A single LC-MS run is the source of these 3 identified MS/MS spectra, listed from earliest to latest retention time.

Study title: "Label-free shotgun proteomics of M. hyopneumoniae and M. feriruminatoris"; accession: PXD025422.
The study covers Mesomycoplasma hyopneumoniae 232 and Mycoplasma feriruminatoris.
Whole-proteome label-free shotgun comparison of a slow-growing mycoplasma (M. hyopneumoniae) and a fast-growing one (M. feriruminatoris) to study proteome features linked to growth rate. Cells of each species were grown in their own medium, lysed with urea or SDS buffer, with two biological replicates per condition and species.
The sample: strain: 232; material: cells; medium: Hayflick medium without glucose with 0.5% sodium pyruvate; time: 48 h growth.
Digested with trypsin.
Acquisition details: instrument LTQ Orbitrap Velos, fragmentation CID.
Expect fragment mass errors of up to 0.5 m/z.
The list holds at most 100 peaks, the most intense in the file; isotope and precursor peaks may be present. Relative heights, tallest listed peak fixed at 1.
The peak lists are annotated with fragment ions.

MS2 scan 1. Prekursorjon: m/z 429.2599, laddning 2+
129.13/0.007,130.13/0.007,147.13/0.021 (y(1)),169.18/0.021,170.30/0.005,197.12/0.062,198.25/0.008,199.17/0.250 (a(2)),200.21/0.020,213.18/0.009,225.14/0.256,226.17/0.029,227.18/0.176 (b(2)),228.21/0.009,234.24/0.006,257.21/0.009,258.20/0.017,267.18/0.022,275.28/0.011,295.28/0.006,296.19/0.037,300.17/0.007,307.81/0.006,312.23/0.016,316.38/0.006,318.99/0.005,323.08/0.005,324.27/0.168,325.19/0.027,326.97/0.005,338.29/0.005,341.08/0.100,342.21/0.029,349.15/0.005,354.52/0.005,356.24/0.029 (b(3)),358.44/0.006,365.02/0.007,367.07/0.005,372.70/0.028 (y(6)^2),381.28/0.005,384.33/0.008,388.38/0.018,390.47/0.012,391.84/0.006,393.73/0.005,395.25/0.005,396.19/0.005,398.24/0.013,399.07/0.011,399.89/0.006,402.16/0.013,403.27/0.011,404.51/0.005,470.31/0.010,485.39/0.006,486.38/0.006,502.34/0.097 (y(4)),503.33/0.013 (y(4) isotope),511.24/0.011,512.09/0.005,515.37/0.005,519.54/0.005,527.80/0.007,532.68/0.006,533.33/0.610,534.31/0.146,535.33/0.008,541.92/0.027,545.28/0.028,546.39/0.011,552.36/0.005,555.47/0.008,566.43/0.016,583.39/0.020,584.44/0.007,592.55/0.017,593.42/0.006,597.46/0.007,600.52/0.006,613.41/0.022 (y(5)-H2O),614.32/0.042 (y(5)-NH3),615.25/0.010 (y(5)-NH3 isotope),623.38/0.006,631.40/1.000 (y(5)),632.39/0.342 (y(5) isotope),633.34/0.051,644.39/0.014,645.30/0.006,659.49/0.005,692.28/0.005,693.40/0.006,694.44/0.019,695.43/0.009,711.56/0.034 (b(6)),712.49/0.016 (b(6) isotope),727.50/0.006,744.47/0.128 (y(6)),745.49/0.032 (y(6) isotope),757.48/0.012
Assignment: LLENLQK, 95%
Modifications: none; Intensity explained: 50%; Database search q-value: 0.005; Precursor neutral mass: 856.505 Da

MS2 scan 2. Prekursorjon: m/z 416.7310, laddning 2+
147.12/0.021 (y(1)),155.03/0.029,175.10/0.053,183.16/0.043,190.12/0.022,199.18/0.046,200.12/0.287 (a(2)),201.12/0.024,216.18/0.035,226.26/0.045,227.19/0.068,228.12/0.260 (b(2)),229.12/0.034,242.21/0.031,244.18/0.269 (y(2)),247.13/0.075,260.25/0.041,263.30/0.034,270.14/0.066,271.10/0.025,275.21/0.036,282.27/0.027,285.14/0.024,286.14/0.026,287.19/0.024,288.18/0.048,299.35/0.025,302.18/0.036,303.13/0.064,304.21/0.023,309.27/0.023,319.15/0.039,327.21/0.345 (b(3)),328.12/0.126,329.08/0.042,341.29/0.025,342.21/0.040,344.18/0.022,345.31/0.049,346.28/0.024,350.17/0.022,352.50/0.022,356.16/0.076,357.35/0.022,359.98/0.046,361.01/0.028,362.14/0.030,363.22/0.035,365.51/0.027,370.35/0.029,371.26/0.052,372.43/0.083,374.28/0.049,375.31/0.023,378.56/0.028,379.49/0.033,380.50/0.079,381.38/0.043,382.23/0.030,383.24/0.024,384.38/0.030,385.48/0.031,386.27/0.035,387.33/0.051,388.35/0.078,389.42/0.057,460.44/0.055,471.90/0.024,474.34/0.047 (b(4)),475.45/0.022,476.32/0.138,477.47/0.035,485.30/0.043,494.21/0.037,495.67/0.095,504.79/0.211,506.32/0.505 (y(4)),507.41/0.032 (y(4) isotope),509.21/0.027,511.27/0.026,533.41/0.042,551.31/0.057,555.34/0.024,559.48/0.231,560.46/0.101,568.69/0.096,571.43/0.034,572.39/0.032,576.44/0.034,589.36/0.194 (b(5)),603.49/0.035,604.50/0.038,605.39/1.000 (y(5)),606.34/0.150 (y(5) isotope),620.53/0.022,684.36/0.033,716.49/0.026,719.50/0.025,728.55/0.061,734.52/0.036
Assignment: NLVFDPK, 90%
Modifications: none; Intensity explained: 43%; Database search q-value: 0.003; Precursor neutral mass: 831.447 Da

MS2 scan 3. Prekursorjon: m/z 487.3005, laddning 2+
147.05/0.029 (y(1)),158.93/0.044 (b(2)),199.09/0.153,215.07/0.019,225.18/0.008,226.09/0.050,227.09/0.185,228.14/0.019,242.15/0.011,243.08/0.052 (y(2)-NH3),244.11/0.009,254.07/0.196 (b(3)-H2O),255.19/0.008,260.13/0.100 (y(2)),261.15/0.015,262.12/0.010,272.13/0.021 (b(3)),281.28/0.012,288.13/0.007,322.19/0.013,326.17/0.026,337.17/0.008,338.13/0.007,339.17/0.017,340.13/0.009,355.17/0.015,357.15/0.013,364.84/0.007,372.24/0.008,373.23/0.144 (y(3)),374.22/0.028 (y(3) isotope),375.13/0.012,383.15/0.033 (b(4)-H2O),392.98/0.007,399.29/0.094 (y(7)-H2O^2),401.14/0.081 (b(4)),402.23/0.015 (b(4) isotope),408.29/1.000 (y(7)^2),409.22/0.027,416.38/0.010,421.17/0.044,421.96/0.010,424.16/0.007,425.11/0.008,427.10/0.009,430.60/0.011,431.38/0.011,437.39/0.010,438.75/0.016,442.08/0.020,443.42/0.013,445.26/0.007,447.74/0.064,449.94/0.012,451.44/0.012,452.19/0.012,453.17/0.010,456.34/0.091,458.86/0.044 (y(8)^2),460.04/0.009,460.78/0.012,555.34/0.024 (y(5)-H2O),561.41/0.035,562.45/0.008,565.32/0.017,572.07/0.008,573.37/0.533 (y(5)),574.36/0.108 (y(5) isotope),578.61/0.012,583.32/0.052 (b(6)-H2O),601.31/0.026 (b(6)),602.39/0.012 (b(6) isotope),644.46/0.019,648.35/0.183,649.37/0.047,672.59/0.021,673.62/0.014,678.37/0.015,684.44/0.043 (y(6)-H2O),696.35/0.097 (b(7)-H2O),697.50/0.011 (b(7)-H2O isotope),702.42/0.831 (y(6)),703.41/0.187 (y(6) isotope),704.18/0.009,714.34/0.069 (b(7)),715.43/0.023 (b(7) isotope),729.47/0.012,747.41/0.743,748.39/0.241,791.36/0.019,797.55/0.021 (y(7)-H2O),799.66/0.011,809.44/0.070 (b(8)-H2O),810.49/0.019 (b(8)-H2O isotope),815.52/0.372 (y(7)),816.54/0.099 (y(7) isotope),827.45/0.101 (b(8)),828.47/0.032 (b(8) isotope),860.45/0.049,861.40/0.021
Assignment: GTIESLLLK, 98%
Modifications: none; Intensity explained: 64%; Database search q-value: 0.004; Precursor neutral mass: 972.586 Da